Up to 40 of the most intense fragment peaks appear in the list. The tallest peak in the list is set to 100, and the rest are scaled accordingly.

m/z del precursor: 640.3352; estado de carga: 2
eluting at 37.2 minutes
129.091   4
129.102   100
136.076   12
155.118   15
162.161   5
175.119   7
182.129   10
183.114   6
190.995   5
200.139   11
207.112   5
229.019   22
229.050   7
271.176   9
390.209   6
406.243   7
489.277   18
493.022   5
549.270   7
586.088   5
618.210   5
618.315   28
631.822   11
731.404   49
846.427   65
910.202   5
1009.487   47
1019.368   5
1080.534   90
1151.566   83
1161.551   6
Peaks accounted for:
* 175.119 = y1 +R
* 390.209 = y3 +NT
* 489.277 = y4 +V
* 618.315 = y5 +E
* 731.404 = y6 +I
* 846.427 = y7 +D
* 1009.487 = y8 +Y
* 1080.534 = y9 +A
* 1151.566 = y10 +A
* 200.139 = b2 +KA
* 271.176 = b3 +A
* 549.270 = b5 +YD
* 182.129 = b2-H2O
* 183.114 = b2-NH3
* 631.822 = parent-NH3 2+
* 136.076 = imm(Y)
Sequence: KAAYDIEVNTR - high, 99%
Chemical formula: C55H90N16O19
Calculated monoisotopic mass: 1278.6568 Da
Share of listed intensity explained: 69%
Bond coverage: 9 of 10
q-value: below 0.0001
From protein: Flotillin-1 (FLOT1, O75955)
Location: 220-230
Protein's organism: Homo sapiens
Residues the ladder does not order: N9-T10

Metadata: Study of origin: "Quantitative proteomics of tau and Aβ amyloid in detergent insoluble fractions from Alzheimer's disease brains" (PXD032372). The material is from Homo sapiens. Conditions of this sample: material: frontal cortex; clinical group: Alzheimer's disease. Proteins were digested with trypsin. Acquired on Orbitrap Eclipse with HCD.